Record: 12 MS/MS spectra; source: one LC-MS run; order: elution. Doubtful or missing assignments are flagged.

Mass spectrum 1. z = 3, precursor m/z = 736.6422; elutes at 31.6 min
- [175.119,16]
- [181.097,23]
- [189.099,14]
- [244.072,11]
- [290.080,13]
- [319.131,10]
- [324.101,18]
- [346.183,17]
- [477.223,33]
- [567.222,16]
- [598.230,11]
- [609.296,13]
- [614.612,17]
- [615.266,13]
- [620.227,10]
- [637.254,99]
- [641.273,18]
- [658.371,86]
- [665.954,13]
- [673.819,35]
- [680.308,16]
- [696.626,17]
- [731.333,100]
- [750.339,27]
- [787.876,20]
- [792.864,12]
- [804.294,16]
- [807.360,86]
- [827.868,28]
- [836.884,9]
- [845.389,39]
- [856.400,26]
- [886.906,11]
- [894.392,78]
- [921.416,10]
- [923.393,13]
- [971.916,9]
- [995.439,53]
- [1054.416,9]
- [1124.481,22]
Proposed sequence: YC[Carbamidomethyl]KDINEC[Carbamidomethyl]ETSGIC[Carbamidomethyl]MNGR at M+1 (secure)
Peak identities:
175.119,y1
346.183,y3
477.223,y4
637.254,y5
319.131,y5^2
750.339,y6
807.360,y7
894.392,y8
995.439,y9
1124.481,y10
324.101,b2
567.222,b4
680.308,b5
923.393,b7
620.227,y5-NH3
290.080,internal EC[Carbamidomethyl]

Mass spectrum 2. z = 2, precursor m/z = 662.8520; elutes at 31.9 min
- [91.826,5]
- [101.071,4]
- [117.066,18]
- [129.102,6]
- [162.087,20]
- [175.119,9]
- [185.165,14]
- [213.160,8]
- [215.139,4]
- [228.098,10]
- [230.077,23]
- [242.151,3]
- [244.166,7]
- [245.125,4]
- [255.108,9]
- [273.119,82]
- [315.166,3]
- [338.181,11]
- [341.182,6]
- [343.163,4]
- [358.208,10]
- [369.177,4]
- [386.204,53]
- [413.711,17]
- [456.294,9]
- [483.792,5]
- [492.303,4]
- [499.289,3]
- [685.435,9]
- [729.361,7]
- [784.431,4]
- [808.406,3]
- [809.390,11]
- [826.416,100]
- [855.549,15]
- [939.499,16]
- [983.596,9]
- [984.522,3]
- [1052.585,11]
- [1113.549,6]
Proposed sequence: [Carbamidomethyl]-SQLLPPTQNNR (favoured)
Peak identities:
175.119,y1
729.361,y6
826.416,y7
413.711,y7^2
939.499,y8
1052.585,y9
273.119,b2
386.204,b3
499.289,b4
808.406,y7-H2O
809.390,y7-NH3
255.108,b2-H2O
369.177,b3-NH3
117.066,a1
245.125,a2
358.208,a3
242.151,internal QL
101.071,Q immonium

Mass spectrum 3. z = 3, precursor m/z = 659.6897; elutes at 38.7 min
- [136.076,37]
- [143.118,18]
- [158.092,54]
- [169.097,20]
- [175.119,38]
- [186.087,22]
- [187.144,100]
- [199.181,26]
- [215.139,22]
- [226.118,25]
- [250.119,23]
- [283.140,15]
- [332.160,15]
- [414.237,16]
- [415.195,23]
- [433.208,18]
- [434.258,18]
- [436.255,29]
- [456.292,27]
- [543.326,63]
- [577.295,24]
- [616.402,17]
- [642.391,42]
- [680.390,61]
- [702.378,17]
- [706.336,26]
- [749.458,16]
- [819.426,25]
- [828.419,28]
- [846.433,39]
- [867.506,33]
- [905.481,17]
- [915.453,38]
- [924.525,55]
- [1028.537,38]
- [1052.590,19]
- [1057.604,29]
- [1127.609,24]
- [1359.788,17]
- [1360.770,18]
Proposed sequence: [Carbamidomethyl]-GAPAYTPPLQGPQVSPLAR (favoured)
Peak identities:
175.119,y1
456.292,y4
543.326,y5
642.391,y6
867.506,y8
434.258,y8^2
924.525,y9
1052.590,y10
1359.788,y13
680.390,y13^2
186.087,b2
283.140,b3
158.092,a2
169.097,internal AP
226.118,internal PQ
332.160,internal PAY
433.208,internal PAYT
436.255,internal PPLQ
136.076,Y immonium

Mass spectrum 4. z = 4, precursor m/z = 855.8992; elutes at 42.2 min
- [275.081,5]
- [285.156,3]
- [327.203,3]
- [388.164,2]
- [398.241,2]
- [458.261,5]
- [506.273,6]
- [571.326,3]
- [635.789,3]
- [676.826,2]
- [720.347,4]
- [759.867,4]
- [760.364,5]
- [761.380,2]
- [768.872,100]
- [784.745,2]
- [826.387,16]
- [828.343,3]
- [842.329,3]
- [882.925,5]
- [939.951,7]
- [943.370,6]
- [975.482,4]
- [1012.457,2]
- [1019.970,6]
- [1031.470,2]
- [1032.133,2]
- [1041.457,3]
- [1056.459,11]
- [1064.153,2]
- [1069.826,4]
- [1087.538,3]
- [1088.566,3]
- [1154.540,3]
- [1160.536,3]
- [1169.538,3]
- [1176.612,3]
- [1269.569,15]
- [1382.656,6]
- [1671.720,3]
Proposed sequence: NVLTC[Carbamidomethyl]H[Carbamidomethyl]VC[Carbamidomethyl]LDIC[Carbamidomethyl]NIDPSC[Carbamidomethyl]SLGSWRPSFR (outside chance) or [Carbamidomethyl]-NVLTC[Carbamidomethyl]HVC[Carbamidomethyl]LDIC[Carbamidomethyl]NIDPSC[Carbamidomethyl]SLGSWRPSFR (outside chance)
The fragments leave the site open.
Peak identities, taking the likeliest candidate:
506.273,y4
676.826,y11^2
720.347,y12^2
768.872,y13^2
826.387,y14^2
882.925,y15^2
939.951,y16^2
1019.970,y17^2
1032.133,y25^3
1069.826,y26^3
327.203,b3
1041.457,b8
1154.540,b9
1269.569,b10
1382.656,b11
975.482,y8-NH3
1088.566,y9-NH3
759.867,y13-H2O^2
760.364,y13-NH3^2
275.081,internal C[Carbamidomethyl]N
388.164,internal IC[Carbamidomethyl]N

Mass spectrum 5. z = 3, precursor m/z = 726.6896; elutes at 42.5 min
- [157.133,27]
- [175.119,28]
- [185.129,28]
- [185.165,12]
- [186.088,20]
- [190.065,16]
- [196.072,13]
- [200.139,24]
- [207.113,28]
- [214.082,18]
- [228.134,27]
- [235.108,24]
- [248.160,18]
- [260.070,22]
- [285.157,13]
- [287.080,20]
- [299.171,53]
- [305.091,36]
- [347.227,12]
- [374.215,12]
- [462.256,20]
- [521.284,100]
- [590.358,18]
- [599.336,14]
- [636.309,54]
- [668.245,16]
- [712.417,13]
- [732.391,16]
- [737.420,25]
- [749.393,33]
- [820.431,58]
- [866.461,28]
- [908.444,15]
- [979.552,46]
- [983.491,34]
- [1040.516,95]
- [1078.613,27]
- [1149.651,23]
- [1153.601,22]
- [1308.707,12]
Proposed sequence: [Carbamidomethyl]-C[Carbamidomethyl]SFSFANGTAVLEFKDVTK (favoured)
Peak identities:
248.160,y2
347.227,y3
462.256,y4
737.420,y6
866.461,y7
979.552,y8
1078.613,y9
1149.651,y10
820.431,y15^2
305.091,b2
287.080,b2-H2O
668.245,b5-H2O
190.065,a1

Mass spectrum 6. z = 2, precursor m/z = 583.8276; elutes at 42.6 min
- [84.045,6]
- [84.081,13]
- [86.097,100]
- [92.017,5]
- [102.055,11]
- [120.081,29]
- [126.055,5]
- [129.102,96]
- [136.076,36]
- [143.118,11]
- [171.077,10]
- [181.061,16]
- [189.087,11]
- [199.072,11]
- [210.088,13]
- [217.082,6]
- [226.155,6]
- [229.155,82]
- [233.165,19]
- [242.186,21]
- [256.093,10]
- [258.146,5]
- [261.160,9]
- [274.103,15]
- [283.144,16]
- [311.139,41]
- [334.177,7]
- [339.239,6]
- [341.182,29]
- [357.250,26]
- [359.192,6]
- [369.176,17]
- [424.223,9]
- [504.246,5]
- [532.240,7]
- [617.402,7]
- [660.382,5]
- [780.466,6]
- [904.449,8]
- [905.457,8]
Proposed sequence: ESGLYFIKPL (secure)
Peak identities:
229.155,y2
357.250,y3
617.402,y5
780.466,y6
217.082,b2
274.103,b3
339.239,y3-H2O
199.072,b2-H2O
256.093,b3-H2O
369.176,b4-H2O
532.240,b5-H2O
102.055,a1
189.087,a2
226.155,internal KP
233.165,internal FI-CO
242.186,internal IK
258.146,internal SGL
261.160,internal FI
283.144,internal YF-CO
311.139,internal YF
334.177,internal GLY
424.223,internal LYF
84.045,E-H2O immonium
84.081,K-NH3 immonium
86.097,L/I immonium
120.081,F immonium
136.076,Y immonium

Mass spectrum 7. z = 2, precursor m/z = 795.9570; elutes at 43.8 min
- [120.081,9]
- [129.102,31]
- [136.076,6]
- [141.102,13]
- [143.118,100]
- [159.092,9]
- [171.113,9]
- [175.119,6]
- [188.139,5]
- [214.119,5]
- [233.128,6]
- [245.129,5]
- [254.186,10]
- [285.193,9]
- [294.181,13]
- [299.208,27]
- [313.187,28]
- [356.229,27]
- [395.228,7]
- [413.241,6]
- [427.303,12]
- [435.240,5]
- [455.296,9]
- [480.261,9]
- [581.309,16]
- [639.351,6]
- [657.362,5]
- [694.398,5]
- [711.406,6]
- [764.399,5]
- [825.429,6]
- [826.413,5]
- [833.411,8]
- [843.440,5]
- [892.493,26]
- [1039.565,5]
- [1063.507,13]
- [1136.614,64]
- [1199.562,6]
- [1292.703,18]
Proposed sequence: [Carbamidomethyl]-IKGVPFPTLTWFK (probable)
Peak identities:
294.181,y2
480.261,y3
581.309,y4
694.398,y5
892.493,y7
1039.565,y8
1136.614,y9
1292.703,y11
171.113,b1
299.208,b2
356.229,b3
455.296,b4
129.102,y1-H2O
143.118,a1
427.303,a4
245.129,internal PF
285.193,internal KGV
413.241,internal PTLT
657.362,internal PFPTLT
120.081,F immonium
159.092,W immonium

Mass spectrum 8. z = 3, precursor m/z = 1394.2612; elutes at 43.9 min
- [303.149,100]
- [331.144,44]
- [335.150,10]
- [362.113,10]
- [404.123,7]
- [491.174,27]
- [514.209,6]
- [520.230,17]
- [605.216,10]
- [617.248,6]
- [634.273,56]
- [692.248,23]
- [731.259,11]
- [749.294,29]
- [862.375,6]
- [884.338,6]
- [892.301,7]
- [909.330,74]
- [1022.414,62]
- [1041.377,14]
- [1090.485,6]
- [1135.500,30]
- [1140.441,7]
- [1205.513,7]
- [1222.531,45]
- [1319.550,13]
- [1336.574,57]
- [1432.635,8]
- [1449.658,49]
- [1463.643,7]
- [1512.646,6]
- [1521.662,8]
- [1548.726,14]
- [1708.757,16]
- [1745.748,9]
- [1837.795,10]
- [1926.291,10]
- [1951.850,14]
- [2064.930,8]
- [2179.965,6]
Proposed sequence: [Carbamidomethyl]-C[Carbamidomethyl]IC[Carbamidomethyl]NSGYEVDSTGKNC[Carbamidomethyl]VDINEC[Carbamidomethyl]VLNSLLC[Carbamidomethyl]DNGQC[Carbamidomethyl]R (favoured)
Peak identities:
335.150,y2
520.230,y4
634.273,y5
749.294,y6
909.330,y7
1022.414,y8
1135.500,y9
1222.531,y10
1336.574,y11
1449.658,y12
1548.726,y13
1708.757,y14
1837.795,y15
1951.850,y16
2064.930,y17
2179.965,y18
1090.485,y18^2
1463.643,y25^2
331.144,b2
491.174,b3
605.216,b4
692.248,b5
1041.377,b8
1140.441,b9
617.248,y5-NH3
892.301,y7-NH3
1205.513,y10-NH3
1319.550,y11-NH3
1432.635,y12-NH3
1512.646,y26-NH3^2
731.259,b6-H2O
303.149,a2
362.113,internal C[Carbamidomethyl]NS
404.123,internal NEC[Carbamidomethyl]

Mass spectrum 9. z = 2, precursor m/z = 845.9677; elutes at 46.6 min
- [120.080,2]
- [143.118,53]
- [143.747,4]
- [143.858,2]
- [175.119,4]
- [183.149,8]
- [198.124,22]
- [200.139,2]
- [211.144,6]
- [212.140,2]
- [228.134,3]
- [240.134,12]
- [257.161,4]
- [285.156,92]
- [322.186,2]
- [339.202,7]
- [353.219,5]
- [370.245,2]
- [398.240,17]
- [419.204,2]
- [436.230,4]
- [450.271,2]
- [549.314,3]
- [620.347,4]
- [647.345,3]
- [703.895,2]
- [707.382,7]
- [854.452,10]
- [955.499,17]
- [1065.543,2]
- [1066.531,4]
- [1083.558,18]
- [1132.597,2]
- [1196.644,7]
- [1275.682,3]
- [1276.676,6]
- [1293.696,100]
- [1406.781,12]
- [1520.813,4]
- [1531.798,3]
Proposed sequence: [Carbamidomethyl]-INLPIQTFSALNFR (probable)
Peak identities:
175.119,y1
322.186,y2
436.230,y3
549.314,y4
620.347,y5
707.382,y6
854.452,y7
955.499,y8
1083.558,y9
1196.644,y10
1293.696,y11
647.345,y11^2
1406.781,y12
703.895,y12^2
1520.813,y13
285.156,b2
398.240,b3
419.204,y3-NH3
1065.543,y9-H2O
1066.531,y9-NH3
1275.682,y11-H2O
1276.676,y11-NH3
143.118,a1
257.161,a2
370.245,a3
183.149,internal LP-CO
200.139,internal NL-CO
211.144,internal LP
228.134,internal NL
339.202,internal PIQ
120.080,F immonium

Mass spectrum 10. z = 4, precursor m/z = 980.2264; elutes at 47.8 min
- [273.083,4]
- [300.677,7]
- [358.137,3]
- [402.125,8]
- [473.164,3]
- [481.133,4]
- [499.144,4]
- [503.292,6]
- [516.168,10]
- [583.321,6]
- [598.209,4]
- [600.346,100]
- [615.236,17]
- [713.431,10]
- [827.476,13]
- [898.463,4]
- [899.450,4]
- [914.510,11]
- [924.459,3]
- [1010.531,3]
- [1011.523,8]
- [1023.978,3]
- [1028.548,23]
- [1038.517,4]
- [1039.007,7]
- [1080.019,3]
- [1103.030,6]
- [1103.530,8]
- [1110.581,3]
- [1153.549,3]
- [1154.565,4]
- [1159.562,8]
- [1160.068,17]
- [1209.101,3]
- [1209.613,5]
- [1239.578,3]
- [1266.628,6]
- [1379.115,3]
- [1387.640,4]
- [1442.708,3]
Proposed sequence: [Carbamyl]-DNENVINEFSSELEKHQLYIDETVNSNIPTNLR (uncertain)
Peak identities:
503.292,y4
600.346,y5
300.677,y5^2
713.431,y6
827.476,y7
914.510,y8
1028.548,y9
273.083,b2
402.125,b3
516.168,b4
615.236,b5
583.321,y5-NH3
1010.531,y9-H2O
1011.523,y9-NH3
1110.581,y10-NH3
499.144,b4-NH3
598.209,b5-NH3
358.137,internal NEN

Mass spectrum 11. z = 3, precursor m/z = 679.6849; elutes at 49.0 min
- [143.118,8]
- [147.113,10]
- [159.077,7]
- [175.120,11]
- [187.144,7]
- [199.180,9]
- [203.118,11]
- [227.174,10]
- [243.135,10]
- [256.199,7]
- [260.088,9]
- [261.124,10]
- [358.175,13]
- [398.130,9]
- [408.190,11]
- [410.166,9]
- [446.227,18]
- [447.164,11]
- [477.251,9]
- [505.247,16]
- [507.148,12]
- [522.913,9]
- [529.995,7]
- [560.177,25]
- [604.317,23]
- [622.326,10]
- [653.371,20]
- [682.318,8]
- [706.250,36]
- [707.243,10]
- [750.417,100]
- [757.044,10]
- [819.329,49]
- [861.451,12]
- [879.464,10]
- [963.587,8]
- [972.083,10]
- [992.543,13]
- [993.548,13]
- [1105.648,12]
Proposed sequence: [Carbamidomethyl]-DSC[Carbamidomethyl]SAQILILEPPYFVK (favoured)
Peak identities:
147.113,y1
653.371,y5
750.417,y6
879.464,y7
992.543,y8
1105.648,y9
260.088,b2
507.148,b4
706.250,b6
819.329,b7
861.451,y7-H2O
560.177,b5-H2O
159.077,internal SA
199.180,internal IL-CO
227.174,internal IL
243.135,internal LE
261.124,internal PY
358.175,internal PPY
408.190,internal PYF
447.164,internal C[Carbamidomethyl]SAQ
505.247,internal PPYF
604.317,internal PPYFV
993.548,y8 iso1

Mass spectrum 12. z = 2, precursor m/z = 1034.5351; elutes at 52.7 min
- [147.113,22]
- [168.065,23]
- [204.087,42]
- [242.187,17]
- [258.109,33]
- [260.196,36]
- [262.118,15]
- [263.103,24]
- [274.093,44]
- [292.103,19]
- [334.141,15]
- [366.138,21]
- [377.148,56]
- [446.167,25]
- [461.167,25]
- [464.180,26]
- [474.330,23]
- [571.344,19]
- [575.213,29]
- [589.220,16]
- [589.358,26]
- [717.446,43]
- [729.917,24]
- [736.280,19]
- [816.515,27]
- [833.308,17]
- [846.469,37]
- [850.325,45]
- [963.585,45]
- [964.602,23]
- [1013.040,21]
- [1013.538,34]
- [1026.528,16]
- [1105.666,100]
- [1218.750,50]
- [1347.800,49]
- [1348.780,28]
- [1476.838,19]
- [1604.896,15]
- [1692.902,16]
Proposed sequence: [Carbamyl]-AFDSEQEIAAFVKDTILK (probable)
Peak identities:
147.113,y1
260.196,y2
474.330,y4
589.358,y5
717.446,y6
816.515,y7
963.585,y8
1105.666,y10
1218.750,y11
1347.800,y12
1604.896,y14
846.469,y15^2
262.118,b2
377.148,b3
464.180,b4
850.325,b7
242.187,y2-H2O
571.344,y5-H2O
729.917,y13-NH3^2
446.167,b4-H2O
575.213,b5-H2O
833.308,b7-NH3
258.109,internal EQ
263.103,internal FD

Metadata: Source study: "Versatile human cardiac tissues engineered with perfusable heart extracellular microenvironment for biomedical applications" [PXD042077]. Taxonomy: Sus scrofa domesticus. Protein digestion was performed with trypsin. Fragmentation by HCD; spectra measured on Q Exactive HF.